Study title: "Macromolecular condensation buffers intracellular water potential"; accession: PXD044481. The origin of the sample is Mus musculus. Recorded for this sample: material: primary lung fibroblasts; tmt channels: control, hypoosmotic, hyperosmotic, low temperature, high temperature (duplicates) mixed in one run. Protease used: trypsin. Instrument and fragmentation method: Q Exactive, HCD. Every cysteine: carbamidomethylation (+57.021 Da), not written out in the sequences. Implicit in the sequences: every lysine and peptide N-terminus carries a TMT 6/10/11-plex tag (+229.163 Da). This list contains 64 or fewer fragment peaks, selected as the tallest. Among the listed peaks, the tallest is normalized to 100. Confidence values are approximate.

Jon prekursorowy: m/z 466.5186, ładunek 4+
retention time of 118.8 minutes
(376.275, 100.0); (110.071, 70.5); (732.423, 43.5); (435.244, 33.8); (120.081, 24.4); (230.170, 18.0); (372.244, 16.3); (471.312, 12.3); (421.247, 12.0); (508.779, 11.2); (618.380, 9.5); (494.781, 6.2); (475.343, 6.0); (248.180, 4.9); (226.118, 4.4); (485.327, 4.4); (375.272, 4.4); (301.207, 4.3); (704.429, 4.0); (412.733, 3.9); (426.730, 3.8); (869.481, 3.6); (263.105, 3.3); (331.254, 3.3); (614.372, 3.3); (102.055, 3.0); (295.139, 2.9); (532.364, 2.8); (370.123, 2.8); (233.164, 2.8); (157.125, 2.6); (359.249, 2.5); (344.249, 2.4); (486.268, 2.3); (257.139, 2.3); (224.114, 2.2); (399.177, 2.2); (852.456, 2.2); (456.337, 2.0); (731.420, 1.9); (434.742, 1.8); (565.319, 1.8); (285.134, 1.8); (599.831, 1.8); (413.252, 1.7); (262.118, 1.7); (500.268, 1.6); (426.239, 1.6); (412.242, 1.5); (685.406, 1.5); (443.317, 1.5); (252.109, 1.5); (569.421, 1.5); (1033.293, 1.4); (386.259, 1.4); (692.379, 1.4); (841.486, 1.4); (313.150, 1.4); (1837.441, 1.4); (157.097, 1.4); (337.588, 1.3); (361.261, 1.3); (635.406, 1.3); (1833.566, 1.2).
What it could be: {"AAVFNHFISDGVK": "99%"}
PTMs: only the fixed ones
Chemical formula: C81[13C]8H137N19[15N]2O22
Calculated monoisotopic mass: 1862.0456 Da
Precursor mass error: -0.2 ppm
Explained intensity: 81%
Backbone bonds with an ion: 11 of 12
Source protein: Complement C3 (C3, P01027)
Protein positions: 914-926
Order taken from the database: S9-D10
Peak identities: y1 (376.28), immonium H (110.07), b5 (732.42), b6²⁺ (435.24), immonium F (120.08), tag ion (230.17), b2 (372.24), b3 (471.31), b7²⁺ (508.78), b4 (618.38), y2 (475.34), b1 (301.21), a5 (704.43), b6-NH3²⁺ (426.73), b6 (869.48), y3 (532.36), y1-NH3 (359.25), a2 (344.25), internal HF-CO (257.14), internal NH-CO (224.11), internal FNH (399.18), b6-NH3 (852.46), b8²⁺ (565.32), internal HF (285.13), b9-H2O²⁺ (599.83), internal FN (262.12), b7-NH3²⁺ (500.27), b6-H2O²⁺ (426.24), a3 (443.32), internal NH (252.11), a6 (841.49), internal GV (157.10)